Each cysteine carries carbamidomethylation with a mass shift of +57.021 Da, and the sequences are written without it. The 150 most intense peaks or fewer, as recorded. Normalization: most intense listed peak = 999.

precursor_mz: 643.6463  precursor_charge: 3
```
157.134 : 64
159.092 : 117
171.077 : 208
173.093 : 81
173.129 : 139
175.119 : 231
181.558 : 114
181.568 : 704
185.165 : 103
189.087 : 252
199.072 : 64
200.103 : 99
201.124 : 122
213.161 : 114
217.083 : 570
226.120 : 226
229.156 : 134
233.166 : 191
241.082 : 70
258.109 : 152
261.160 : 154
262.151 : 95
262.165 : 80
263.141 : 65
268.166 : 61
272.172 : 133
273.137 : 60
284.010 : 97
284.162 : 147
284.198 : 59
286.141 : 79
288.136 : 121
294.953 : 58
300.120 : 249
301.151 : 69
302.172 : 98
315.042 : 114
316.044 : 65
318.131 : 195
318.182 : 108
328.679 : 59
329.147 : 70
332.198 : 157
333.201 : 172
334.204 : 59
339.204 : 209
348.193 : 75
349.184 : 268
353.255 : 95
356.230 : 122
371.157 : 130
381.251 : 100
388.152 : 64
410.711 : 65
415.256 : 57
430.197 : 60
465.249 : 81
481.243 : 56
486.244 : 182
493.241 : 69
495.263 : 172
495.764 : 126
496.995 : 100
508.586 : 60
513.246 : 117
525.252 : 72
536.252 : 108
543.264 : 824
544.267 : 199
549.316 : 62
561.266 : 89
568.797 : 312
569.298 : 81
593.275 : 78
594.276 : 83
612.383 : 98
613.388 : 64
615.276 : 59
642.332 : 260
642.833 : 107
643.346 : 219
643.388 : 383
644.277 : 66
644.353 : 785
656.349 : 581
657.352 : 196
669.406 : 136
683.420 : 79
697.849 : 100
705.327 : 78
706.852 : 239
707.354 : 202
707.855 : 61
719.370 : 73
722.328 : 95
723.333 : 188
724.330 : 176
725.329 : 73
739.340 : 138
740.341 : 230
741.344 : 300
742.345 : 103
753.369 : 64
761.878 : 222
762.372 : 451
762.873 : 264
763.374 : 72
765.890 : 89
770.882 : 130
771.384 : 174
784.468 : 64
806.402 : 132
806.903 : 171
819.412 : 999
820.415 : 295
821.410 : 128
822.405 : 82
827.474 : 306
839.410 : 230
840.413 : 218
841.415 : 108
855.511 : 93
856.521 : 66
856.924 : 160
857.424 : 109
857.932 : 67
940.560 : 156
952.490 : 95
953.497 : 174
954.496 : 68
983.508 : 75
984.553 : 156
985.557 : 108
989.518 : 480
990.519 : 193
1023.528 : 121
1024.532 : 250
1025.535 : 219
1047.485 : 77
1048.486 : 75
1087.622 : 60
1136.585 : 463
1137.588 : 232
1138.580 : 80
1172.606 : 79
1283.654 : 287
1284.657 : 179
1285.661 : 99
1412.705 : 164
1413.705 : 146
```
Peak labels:
ion	m/z
y1+	175.12
y2+	262.15
y3+	349.18
y4+	486.24
y5+	543.26
y6+	656.35
y6++	328.68
y7+	819.41
y8+	989.52
y8++	495.26
y9+	1136.59
y9++	568.80
y10+	1283.65
y11+	1412.71
y11++	706.85
y12++	770.88
y13++	806.40
y14++	856.92
b2+	217.08
b3+	318.13
y5-H2O+	525.25
y11-H2O++	697.85
y12-H2O++	761.88
y12-NH3++	762.37
b2-H2O+	199.07
b3-H2O+	300.12
b4-H2O+	371.16
a2+	189.09
TA internal	173.09
AQ internal	200.10
QE internal	258.11
TAQ internal	301.15
FK(+42.01) internal	318.18
AQE internal	329.15
TAQE internal	430.20
FFK(+42.01) internal	465.25
FK(+42.01)Y internal	481.24
y8++ isotope	495.76
y5+ isotope	544.27
y9++ isotope	569.30
y6+ isotope	657.35
y11++ isotope	707.35
y11++ 2nd isotope	707.86
y12-NH3++ isotope	762.87
y12-NH3++ 2nd isotope	763.37
y12++ isotope	771.38
y13++ isotope	806.90
y7+ isotope	820.42
y14++ isotope	857.42
y14++ 2nd isotope	857.93
y8+ isotope	990.52
y9+ isotope	1137.59
y10+ isotope	1284.66
y10+ 2nd isotope	1285.66
y11+ isotope	1413.71
Peptide: TDTAQEFFK(+42.01)YLGHSSR (99%)
Chemical formula: C86H125N23O28
Monoisotopic mass: 1927.9064 Da
Error: +5.5 ppm
Bond coverage: 14 of 15
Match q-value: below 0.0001
From protein: Eisosome protein SEG1 (SEG1, Q04279)
Organism: Saccharomyces cerevisiae
Residues whose order the peaks leave open: T1-D2

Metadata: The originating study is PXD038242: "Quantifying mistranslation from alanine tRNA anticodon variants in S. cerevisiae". The sample was obtained from Saccharomyces cerevisiae. Conditions of this sample: material: cells; medium: medium lacking leucine and uracil. Protease used: trypsin. Fragmentation by HCD; spectra measured on Orbitrap Eclipse.